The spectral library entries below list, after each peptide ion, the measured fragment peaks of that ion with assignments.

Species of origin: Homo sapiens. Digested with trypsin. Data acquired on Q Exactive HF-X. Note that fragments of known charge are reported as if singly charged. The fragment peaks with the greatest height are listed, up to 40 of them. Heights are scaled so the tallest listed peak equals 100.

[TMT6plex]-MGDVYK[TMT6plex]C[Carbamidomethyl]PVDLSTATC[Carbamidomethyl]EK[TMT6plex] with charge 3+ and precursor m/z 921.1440
173.150 (int. 8)
176.160 (int. 6)
230.171 (int. 100) cleaved tag
333.216 (int. 8) a1
361.211 (int. 11) b1
376.276 (int. 28) y1
505.319 (int. 10) y2
533.260 (int. 48) b3
632.329 (int. 11) b4
665.350 (int. 15) y3
766.398 (int. 22) y4
795.392 (int. 9) b5
837.436 (int. 16) y5
912.988 (int. 5)
938.484 (int. 14) y6
995.526 (int. 6)
1025.516 (int. 18) y7
1124.657 (int. 8) a6
1138.601 (int. 24) y8
1152.651 (int. 24) b6
1221.673 (int. 8)
1253.626 (int. 15) y9
1284.687 (int. 25) a7
1312.682 (int. 34) b7
1449.749 (int. 17) y11
1467.706 (int. 12)
1480.809 (int. 17) a9
1508.802 (int. 14) b9
1609.776 (int. 6) y12
1623.831 (int. 97) b10
1685.896 (int. 10)
1736.914 (int. 11) b11
1814.029 (int. 10)
1906.986 (int. 5) b13-H2O
2229.171 (int. 10) y15
2532.259 (int. 5)
2589.284 (int. 6)
2605.299 (int. 49)
2743.412 (int. 9)
2761.433 (int. 83) precursor
Est. probability: 99%

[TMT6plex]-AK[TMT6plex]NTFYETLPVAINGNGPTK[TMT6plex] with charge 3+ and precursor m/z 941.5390
136.076 (int. 4) imm. Y
169.134 (int. 15) internal PV-CO
197.129 (int. 15) internal PV
230.171 (int. 30) cleaved tag
268.166 (int. 26) internal PVA
353.255 (int. 4)
376.276 (int. 19) y1
381.250 (int. 4) internal LPVA
477.324 (int. 4) y2
574.377 (int. 22) y3
631.399 (int. 28) y4
658.466 (int. 4) b2
745.443 (int. 8) y5
772.510 (int. 5) b3
802.463 (int. 18) y6
845.562 (int. 5) a4
873.557 (int. 13) b4
899.480 (int. 7) y7-NH3
916.507 (int. 20) y7
992.631 (int. 15) a5
1020.626 (int. 33) b5
1029.591 (int. 9) y8
1100.628 (int. 9) y9
1155.695 (int. 13) a6
1183.689 (int. 32) b6
1279.725 (int. 7) y11-NH3
1284.738 (int. 17) a7
1296.749 (int. 16) y11
1312.733 (int. 88) b7
1369.751 (int. 23)
1385.786 (int. 20) a8
1395.770 (int. 64) b8-H2O
1413.781 (int. 100) b8
1480.858 (int. 3)
1482.840 (int. 5)
1498.870 (int. 13) a9
1508.854 (int. 23) b9-H2O
1526.865 (int. 35) b9
1623.917 (int. 4) b10
1722.986 (int. 4) b11
Est. probability: 99%